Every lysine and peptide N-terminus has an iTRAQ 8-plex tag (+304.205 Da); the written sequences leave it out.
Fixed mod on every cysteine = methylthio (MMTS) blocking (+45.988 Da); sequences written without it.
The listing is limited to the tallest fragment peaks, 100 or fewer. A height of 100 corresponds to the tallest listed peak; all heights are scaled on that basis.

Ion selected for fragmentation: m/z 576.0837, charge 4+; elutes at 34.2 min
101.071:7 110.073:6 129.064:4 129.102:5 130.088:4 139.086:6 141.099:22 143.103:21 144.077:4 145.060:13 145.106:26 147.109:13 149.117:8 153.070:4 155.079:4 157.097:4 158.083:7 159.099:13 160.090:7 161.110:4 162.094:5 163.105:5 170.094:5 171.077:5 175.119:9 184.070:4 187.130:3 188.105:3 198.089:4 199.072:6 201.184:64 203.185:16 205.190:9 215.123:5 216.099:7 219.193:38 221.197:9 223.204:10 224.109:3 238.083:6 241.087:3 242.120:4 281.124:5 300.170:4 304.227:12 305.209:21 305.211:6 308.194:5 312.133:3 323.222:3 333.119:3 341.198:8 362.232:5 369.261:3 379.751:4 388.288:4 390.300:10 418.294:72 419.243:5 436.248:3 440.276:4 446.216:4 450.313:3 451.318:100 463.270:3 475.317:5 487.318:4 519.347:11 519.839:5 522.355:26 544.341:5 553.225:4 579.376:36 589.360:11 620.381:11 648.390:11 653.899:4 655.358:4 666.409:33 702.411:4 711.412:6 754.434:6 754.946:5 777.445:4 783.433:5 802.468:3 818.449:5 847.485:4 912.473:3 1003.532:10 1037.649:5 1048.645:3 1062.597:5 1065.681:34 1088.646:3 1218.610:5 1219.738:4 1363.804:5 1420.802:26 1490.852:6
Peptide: LPSRPPLPGSGGSQSGAK [firm, 99%]
Modified residues: only the fixed ones
Molecular formula: C86[13C]14H169N29[15N]2O30
Monoisotopic mass: 2300.3062 Da
Mass error: -0.2 ppm
Cleavages seen: 12 of 17
Protein: Protein phosphatase methylesterase 1 (PPME1, Q9Y570)
Organism: Homo sapiens
Matched peaks:
- y1, 451.32
- y2, 522.36
- y3, 579.38
- y4, 666.41
- b1, 418.29
- b4^2+, 379.75
- b7, 1065.68
- b9, 1219.74
- b10^2+, 653.90
- b11, 1363.80
- b12, 1420.80
- b13^2+, 754.43
- b14^2+, 818.45
- y4-H2O, 648.39
- y5-NH3, 777.45
- b7-NH3, 1048.65
- b12-NH3^2+, 702.41
- b13-NH3, 1490.85
- a1, 390.30
- int. SGA, 216.10
- int. PPL, 308.19
- imm(Q), 101.07
- intact tag, 305.21

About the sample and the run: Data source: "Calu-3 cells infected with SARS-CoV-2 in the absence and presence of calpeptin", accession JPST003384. Species of origin: Homo sapiens. Recorded for this sample: strain: Calu-3; material: cells. Cleavage enzyme: trypsin. The peptides were measured on TripleTOF 5600.